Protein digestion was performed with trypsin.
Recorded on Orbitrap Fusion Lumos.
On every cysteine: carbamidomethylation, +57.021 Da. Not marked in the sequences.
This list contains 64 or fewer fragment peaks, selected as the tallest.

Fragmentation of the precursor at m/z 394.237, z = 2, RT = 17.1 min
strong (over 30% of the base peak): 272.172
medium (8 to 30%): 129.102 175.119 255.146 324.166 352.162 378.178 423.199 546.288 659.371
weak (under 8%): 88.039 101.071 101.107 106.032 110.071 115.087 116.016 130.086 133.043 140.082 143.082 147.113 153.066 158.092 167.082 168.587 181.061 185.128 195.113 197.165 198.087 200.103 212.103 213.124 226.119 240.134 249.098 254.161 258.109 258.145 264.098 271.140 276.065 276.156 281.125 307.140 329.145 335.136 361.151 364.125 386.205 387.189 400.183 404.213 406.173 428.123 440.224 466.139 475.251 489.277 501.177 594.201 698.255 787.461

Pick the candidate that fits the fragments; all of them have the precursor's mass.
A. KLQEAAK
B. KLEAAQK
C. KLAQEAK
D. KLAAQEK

Which one? D, KLAAQEK.

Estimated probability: 0.99
Interpreted peaks: y1 = 147.113 | y2 = 276.156 | y3 = 404.213 | y4 = 475.251 | y5 = 546.288 | y6 = 659.371 | y1-H2O = 129.102 | y1-NH3 = 130.086 | y2-H2O = 258.145 | y3-H2O = 386.205 | y3-NH3 = 387.189 | a1 = 101.107 | prec = 787.461 | Q immonium = 101.071